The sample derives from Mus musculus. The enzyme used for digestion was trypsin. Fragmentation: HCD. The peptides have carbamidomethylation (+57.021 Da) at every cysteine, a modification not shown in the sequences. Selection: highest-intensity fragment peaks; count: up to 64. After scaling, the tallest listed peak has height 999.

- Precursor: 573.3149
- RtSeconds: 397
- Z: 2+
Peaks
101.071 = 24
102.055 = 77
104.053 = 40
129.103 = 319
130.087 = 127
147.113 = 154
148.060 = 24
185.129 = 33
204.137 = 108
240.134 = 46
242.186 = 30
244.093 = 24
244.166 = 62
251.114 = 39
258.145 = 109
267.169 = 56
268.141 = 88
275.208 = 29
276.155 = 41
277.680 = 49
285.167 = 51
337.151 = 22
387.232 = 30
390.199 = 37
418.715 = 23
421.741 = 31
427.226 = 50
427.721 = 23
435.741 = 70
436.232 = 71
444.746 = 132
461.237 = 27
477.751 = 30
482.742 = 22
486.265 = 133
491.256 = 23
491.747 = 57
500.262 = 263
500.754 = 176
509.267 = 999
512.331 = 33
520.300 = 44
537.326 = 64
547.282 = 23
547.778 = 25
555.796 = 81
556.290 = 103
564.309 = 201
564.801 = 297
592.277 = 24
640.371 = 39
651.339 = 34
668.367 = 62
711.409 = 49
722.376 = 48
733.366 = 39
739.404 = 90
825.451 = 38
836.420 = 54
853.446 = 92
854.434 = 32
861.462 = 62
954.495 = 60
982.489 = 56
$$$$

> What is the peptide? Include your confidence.
QRIRMANEK (0.99)

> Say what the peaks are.
101.071,a1
102.055,Imm-E
104.053,Imm-M
129.103,y1-H2O
130.087,y1-NH3
147.113,y1
258.145,y2-H2O
268.141,b2-NH3
276.155,y2
277.680,b4^2
285.167,b2
390.199,y3
427.226,b7-NH3^2
435.741,b7^2
461.237,y4
491.256,b8-H2O^2
491.747,b8-NH3^2
500.262,b8^2
537.326,b4-NH3
564.309,parent-H2O^2
564.801,parent-NH3^2
592.277,y5
668.367,b5-NH3
739.404,b6-NH3
853.446,b7-NH3
861.462,y7
982.489,b8-NH3

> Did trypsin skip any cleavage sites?
Cleavage was missed after R2 and R4, for a total of 2.

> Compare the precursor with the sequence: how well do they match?
Compared with the calculated m/z (573.3140), the error amounts to +1.5 ppm.